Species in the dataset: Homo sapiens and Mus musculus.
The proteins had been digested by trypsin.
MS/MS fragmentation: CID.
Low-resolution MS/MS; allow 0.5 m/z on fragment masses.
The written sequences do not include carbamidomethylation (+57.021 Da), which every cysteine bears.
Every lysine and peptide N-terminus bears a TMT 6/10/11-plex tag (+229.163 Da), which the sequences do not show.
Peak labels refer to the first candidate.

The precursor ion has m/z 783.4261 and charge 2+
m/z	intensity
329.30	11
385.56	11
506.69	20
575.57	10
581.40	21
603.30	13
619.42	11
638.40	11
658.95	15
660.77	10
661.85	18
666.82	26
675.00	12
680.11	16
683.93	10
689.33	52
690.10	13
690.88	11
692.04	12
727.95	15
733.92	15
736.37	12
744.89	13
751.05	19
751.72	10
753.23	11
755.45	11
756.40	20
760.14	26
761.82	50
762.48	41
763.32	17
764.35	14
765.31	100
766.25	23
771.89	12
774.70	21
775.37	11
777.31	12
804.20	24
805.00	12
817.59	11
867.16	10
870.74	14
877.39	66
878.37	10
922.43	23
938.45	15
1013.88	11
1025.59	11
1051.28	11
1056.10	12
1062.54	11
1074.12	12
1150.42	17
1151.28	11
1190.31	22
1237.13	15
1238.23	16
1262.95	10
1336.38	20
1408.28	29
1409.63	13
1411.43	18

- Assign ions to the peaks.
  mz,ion
689.33,y4+
804.20,y5+ +D
1150.42,y9+
619.42,y10++ +S
329.30,b1+ +V
762.48,b6+
877.39,b7+ +D
1190.31,b10+ +LAE
763.32,b6+ 13C
805.00,y5+ 13C
878.37,b7+ 13C
1151.28,y9+ 13C

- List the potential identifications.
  {"VSGSSDDLAEK": "90%"}

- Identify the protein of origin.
  DNA excision repair protein ERCC-5 (Ercc5, P35689, Mus musculus), residues 403 to 413.

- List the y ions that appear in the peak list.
  y4, y5, y9 and y10.